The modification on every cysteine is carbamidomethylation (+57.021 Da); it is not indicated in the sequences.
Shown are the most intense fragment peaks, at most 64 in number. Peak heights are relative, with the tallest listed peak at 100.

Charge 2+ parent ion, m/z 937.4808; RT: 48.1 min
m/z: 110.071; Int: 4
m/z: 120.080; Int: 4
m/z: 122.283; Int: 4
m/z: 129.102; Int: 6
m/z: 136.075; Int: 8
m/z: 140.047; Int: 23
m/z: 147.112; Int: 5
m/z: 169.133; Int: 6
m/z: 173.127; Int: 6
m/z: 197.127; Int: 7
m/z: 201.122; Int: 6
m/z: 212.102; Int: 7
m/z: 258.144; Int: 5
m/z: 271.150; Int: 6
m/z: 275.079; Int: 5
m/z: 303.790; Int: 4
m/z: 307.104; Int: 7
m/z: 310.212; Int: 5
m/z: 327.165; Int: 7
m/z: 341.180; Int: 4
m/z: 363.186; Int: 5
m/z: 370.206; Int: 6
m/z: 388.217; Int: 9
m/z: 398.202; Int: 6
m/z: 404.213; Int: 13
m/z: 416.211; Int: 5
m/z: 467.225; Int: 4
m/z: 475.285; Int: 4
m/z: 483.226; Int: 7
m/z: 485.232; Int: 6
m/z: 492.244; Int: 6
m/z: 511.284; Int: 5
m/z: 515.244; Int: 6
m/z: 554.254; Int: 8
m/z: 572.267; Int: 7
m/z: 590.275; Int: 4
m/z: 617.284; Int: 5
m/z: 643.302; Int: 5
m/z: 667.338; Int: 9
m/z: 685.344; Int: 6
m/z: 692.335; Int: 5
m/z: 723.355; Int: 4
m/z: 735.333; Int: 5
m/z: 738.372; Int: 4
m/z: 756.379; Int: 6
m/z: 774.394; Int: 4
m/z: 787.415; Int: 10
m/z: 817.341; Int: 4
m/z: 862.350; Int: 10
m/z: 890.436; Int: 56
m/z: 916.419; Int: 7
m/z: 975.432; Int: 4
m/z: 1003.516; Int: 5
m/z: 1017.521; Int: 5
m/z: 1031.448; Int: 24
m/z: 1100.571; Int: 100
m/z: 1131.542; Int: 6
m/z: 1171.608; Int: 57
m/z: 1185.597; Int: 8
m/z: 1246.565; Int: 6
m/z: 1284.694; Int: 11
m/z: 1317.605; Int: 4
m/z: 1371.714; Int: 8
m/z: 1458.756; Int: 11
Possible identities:
1. GLSSASSIAPLPTGCSAGLK, probability 90%
Modified residues: only the fixed ones; Formula: C79H136N22O28S; Error: -7.7 ppm; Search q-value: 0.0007; Observed mass: 1872.947 Da
Assigned peaks: y1 at 147.112, y5 at 475.285, y7 at 692.335, y9 at 890.436, y10 at 1003.516, y11 at 1100.571, y12 at 1171.608, y13 at 1284.694, y14 at 1371.714, y15 at 1458.756, b3 at 258.144, b5 at 416.211, b7 at 590.275, b9 at 774.394, y1-H2O at 129.102, b4-H2O at 327.165, b5-H2O at 398.202, b6-H2O at 485.232, b7-H2O at 572.267, b8-H2O at 685.344, b9-H2O at 756.379, a5 at 388.217, LS-CO internal at 173.127, LS internal at 201.122

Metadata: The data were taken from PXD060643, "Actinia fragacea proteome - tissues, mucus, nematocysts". Organism: Actinia fragacea. Recorded for this sample: extract: SDT buffer protein extract, trypsin digest. Proteolysis: trypsin. The measurements used Q Exactive HF as the mass spectrometer and HCD for fragmentation.